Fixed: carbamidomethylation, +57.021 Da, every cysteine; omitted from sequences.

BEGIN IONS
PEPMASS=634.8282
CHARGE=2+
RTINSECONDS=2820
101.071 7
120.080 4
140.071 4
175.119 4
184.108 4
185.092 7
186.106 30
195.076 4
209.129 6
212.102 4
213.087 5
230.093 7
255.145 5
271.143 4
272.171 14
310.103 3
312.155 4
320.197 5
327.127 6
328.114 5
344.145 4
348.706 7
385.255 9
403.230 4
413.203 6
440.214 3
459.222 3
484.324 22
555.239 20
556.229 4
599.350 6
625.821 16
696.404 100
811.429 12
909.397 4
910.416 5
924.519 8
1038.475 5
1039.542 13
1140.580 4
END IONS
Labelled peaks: a1 = 101.071; y1 = 175.119; b2-H2O = 212.102; b2-NH3 = 213.087; y2-NH3 = 255.145; y2 = 272.171; internal PDV = 312.155; b3-H2O = 327.127; b3-NH3 = 328.114; internal DLD = 344.145; y6^2+ = 348.706; y3 = 385.255; b4-H2O = 440.214; y4 = 484.324; b5-H2O = 555.239; b5-NH3 = 556.229; y5 = 599.350; precursor-H2O^2+ = 625.821; y6 = 696.404; y7 = 811.429; y8 = 924.519; y9 = 1039.542; y10 = 1140.580
Proposed sequence: QTDLDPDVIPR
Probability correct: 0.99
Elemental formula: C54H89N15O20 | Theoretical neutral mass: 1267.6408 Da | Mass error: +0.8 ppm | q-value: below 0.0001 | Protein match: Multicopper oxidase (SMACR_09228, A0A8S8ZGI2) | Protein positions: 563-573 | Organism: Sordaria macrospora | Measured neutral mass: 1267.642 Da | Order taken from the database: none

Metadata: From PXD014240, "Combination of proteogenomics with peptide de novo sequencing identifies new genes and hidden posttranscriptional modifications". Sample origin: Sordaria macrospora. Sample details: strain: R19027 (wild type); genotype: wild type; genome: PRJNA391581; material: mycelium; time: 7 days; medium: BMM liquid medium; method: trypsin digestion, pH 8. The digesting enzyme was trypsin.